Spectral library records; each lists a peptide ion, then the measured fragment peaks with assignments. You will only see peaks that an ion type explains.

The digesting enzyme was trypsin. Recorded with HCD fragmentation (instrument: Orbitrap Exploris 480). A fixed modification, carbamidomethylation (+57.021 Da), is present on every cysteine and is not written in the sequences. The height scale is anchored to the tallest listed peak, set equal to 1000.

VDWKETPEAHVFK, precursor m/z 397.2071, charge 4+
129.103 = 1000 (y1-H2O) / 414.224 = 760 (y7^2) /
496.250 = 533 (y12^3) / 274.119 = 406 (internal DW-CO) /
457.907 = 394 (y11^3) / 827.442 = 374 (y7) /
593.317 = 358 (y10^2) / 159.092 = 334 (imm W) /
110.072 = 300 (imm H) / 147.113 = 269 (y1) /
294.182 = 266 (y2) / 301.178 = 244 (y5^2) /
601.348 = 236 (y5) / 130.087 = 195 (y1-NH3) /
520.264 = 179 (y9-H2O^2) / 187.108 = 177 (a2) /
730.389 = 175 (y6) / 393.251 = 161 (y3) /
530.311 = 150 (y4) / 215.103 = 150 (b2) /
265.657 = 141 (y4^2) / 120.081 = 141 (imm F) /
464.748 = 131 (y8^2) / 302.113 = 107 (internal DW) /
227.102 = 93 (internal PE) / 928.490 = 89 (y8)
Assignment confidence: 99%